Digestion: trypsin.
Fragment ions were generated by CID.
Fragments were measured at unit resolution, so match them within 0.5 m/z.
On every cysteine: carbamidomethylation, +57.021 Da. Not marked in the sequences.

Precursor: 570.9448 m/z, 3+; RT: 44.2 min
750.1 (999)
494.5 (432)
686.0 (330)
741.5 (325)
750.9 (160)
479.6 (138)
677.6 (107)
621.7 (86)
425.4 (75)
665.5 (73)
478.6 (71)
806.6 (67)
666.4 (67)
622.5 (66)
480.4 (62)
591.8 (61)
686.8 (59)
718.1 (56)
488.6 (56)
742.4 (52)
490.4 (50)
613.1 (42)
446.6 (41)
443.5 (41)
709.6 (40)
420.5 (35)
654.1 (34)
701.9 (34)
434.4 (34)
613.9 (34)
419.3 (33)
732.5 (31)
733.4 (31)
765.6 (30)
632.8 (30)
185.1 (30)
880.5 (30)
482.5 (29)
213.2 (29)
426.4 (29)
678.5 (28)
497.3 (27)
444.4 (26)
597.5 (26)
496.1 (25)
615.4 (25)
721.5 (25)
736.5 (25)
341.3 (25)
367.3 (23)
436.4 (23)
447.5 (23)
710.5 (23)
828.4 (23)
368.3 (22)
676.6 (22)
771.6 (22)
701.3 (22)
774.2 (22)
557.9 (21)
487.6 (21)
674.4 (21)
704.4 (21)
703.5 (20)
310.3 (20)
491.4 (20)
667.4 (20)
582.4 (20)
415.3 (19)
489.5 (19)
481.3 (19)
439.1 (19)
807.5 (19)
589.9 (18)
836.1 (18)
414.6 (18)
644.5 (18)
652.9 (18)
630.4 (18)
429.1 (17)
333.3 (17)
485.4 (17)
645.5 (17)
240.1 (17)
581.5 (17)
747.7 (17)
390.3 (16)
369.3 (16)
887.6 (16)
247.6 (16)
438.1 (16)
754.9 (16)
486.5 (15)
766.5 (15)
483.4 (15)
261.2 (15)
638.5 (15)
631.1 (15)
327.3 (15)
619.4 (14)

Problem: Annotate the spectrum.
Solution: 185.1: a2, 213.2: b2, 341.3: b3, 479.6: y7(2+), 494.5: b9(2+) or y3, 597.5: b5, 621.7: y10(2+), 677.6: y11-17(2+), 686.0: y11(2+), 750.1: y12(2+)

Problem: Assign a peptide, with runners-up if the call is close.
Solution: VIQQQGVSM[Oxidation]DDYRR
P(correct): 99%

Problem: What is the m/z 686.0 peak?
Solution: That's y11(2+) at m/z 686.0, in other words the last 11 residues (QQGVSMDDYRR), charge 2+.

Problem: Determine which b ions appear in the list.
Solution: b2, b3 and b5.

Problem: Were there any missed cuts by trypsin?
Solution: The sequence shows 1: after R13.